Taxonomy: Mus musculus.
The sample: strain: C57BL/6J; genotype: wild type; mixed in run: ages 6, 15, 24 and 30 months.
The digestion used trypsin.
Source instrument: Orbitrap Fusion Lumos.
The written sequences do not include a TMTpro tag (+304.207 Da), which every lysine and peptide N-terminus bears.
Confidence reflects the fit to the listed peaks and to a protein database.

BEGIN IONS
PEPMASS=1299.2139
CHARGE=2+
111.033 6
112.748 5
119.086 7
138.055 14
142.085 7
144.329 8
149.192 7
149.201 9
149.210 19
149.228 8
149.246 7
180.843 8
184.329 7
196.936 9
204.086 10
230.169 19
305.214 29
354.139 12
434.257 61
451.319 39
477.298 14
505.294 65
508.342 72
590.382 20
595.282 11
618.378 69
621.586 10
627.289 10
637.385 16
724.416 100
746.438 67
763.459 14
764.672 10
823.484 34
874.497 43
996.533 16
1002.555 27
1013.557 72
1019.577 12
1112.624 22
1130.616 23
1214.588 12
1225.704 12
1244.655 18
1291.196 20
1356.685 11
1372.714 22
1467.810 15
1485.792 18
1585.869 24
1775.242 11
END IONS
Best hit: EAIQQQQNQLVW[+3.9949]VSEGK - 90%
Mods: oxidation to kynurenine on W12; Monoisotopic mass: 2596.4106 Da; Matched intensity: 74%; Bonds covered: 16 of 16; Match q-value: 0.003; Protein: Tight junction protein 1 (Tjp1, P39447); Organism: Mus musculus
Peak assignments:
ion	m/z
y1 +K	451.32
y2 +G	508.34
y3 +E	637.39
y4 +S	724.42
y5 +V	823.48
y6 +W[+3.9949]	1013.56
y7 +V	1112.62
y8 +L	1225.70
y10 +NQ	1467.81
b1 +E	434.26
b2 +A	505.29
b3 +I	618.38
b4 +Q	746.44
b5 +Q	874.50
b6 +Q	1002.56
b7 +Q	1130.62
b8 +N	1244.66
b9 +Q	1372.71
b10 +L	1485.79
y6-NH3	996.53
a2	477.30
a3	590.38
whole tag	305.21